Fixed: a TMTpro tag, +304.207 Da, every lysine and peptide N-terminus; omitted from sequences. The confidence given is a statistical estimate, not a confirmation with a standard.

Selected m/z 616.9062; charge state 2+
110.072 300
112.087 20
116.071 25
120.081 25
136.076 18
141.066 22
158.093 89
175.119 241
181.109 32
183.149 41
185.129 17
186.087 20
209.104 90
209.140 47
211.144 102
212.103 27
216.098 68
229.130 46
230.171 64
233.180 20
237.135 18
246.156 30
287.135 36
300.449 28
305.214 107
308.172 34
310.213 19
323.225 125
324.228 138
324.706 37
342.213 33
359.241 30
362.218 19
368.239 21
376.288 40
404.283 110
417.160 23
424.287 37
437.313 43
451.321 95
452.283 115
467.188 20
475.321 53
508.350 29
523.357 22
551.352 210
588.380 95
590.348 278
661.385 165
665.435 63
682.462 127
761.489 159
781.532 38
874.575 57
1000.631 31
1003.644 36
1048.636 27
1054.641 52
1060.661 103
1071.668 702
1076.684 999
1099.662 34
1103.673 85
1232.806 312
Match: FVPLILAR
How sure: 99%
Mods: only the fixed ones; Error: +0.1 ppm; Bond coverage: 6 of 7; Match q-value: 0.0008; Source protein: E3 ubiquitin-protein ligase UBR4 (UBR4, Q5T4S7); Species: Homo sapiens; Residues the ladder does not order: P3-L4
Annotated peaks: 112.087 -> R-NH3 immonium; 120.081 -> F immonium; 158.093 -> y1-NH3; 175.119 -> y1; 229.130 -> y2-NH3; 246.156 -> y2; 305.214 -> tag ion; 310.213 -> internal-VPL; 324.228 -> internal-PLI; 342.213 -> y3-NH3; 359.241 -> y3; 424.287 -> a1; 437.313 -> internal-PLIL; 452.283 -> b1; 508.350 -> internal-PLILA; 523.357 -> a2; 551.352 -> b2; 665.435 -> y6-NH3; 682.462 -> y6; 761.489 -> b4; 781.532 -> y7; 874.575 -> b5; 1232.806 -> precursor

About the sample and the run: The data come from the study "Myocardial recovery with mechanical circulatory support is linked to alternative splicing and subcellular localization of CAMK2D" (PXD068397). Organism: Homo sapiens. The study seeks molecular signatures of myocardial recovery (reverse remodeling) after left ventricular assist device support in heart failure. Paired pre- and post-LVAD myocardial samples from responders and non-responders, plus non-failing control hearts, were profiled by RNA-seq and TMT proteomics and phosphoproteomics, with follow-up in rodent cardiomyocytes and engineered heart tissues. The protein sample was treated with trypsin for digestion. Instrument for these spectra: Q Exactive HF-X. Fragment peaks have been charge-reduced to 1+ wherever their charge could be determined.